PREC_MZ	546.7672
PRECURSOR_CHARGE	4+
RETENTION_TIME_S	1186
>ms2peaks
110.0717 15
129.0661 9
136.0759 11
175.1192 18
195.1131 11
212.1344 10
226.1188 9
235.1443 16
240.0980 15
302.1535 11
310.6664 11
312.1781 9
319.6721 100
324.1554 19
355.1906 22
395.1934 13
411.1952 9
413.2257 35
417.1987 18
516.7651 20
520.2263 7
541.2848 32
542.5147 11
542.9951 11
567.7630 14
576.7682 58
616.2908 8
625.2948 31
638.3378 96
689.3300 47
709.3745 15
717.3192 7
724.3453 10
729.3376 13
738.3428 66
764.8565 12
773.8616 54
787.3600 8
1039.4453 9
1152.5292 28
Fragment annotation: 175.1192 y(1) +R | 312.1781 y(2) +H | 413.2257 y(3) +T | 541.2848 y(4) +Q | 638.3378 y(5) +P | 319.6721 y(5)++ | 709.3745 y(6) +A | 355.1906 y(6)++ | 516.7651 y(9)++ +PPE | 787.3600 b(6) | 1039.4453 b(8) +HD | 520.2263 b(8)++ | 1152.5292 b(9) +L | 576.7682 b(9)++ | 625.2948 b(10)++ +P | 417.1987 b(10)+++ | 738.3428 b(12)++ +PE | 773.8616 b(13)++ +A | 310.6664 y(5)-H2O++ | 411.1952 y(7)-NH3++ | 567.7630 b(9)-H2O++ | 616.2908 b(10)-H2O++ | 729.3376 b(12)-H2O++ | 764.8565 b(13)-H2O++ | 542.5147 precursor-NH3++++ | 195.1131 PP internal | 226.1188 PQ internal | 324.1554 PPE internal | 395.1934 PPEA internal | 110.0717 immonium H
Candidates:
1. EERKEDHDLPPEAPQTHR | 99%
Calculated monoisotopic mass: 2183.0356 Da | Precursor mass error: +1.9 ppm | Intensity explained: 84% | Precursor neutral mass: 2183.040 Da

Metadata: The biological source of the sample is Homo sapiens. Conditions of this sample: strain: U2OS; material: cells; method: Q Exactive HF; fraction: F1. Protein cleavage by trypsin. Fragmentation used: HCD.